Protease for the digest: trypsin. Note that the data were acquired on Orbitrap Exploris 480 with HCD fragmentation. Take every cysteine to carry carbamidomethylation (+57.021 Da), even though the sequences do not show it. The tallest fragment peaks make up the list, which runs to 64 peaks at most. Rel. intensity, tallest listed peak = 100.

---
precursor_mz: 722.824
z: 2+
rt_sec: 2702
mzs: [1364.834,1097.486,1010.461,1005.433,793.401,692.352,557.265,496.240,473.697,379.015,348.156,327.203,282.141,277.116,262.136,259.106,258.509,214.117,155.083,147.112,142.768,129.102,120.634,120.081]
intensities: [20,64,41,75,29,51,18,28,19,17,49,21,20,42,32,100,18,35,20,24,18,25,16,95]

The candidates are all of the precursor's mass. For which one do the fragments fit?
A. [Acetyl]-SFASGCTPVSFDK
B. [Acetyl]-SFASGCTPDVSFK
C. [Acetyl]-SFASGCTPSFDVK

A, which is [Acetyl]-SFASGCTPVSFDK. Looking at matched b and y ions, we get 9 for A, 7 for B and 7 for C.

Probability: 99%
Marked peaks: y1 at 147.112, y2 at 262.136, y4 at 496.240, y6 at 692.352, y7 at 793.401, y9 at 1010.461, y10 at 1097.486, b2 at 277.116, b3 at 348.156, y1-H2O at 129.102, b2-H2O at 259.106, F immonium at 120.081